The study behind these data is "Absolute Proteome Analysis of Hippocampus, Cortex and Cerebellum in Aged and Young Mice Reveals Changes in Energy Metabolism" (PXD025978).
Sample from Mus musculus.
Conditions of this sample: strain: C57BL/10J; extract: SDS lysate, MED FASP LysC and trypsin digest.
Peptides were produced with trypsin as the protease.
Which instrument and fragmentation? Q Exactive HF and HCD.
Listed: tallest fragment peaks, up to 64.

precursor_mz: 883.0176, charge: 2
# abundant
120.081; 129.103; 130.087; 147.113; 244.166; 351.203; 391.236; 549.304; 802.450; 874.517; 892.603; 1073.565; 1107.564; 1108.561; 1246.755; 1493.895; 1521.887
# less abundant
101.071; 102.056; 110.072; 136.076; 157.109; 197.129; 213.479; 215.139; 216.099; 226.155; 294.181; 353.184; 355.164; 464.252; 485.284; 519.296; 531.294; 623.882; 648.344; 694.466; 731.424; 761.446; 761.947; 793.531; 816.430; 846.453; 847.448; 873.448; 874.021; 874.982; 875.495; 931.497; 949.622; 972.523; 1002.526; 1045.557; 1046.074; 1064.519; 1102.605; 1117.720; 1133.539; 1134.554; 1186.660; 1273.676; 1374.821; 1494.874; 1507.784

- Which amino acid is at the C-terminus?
  Lysine, i.e. K.

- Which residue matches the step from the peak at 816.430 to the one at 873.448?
  That is a gap of 57.018, so it matches glycine (G) (residue mass 57.021).

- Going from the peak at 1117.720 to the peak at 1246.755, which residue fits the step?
  Observed difference: 129.035. Matching residue: glutamate (E). Residue mass: 129.043.

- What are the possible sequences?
  1. RPTILLVVGPAEQFPK (confidence 0.90)

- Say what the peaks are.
  244.17: y2, 147.11: y1, 1521.89: b14, 129.10: y1-H2O, 120.08: imm. F, 892.60: b8, 874.52: p-NH3++, 1246.76: b12, 1493.90: y14-H2O, 391.24: y3, 130.09: y1-NH3, 793.53: b7, 1494.87: y14-NH3, 101.07: imm. Q, 1374.82: b13, 949.62: b9, 226.16: y2-H2O, 873.45: y8, 874.02: p-H2O++, 816.43: y7, 215.14: TI internal, 694.47: b6, 519.30: y4, 623.88: b12++, 355.16: GPAE internal, 1117.72: b11, 972.52: y9, 648.34: y5, 761.95: b14++ 13C, 102.06: imm. E, 761.45: b14++, 197.13: TI-H2O internal

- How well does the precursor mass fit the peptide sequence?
  The m/z calculates to 883.0222, so the error is -5.2 ppm.

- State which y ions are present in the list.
  y1, y2, y3, y4, y5, y7, y8 and y9.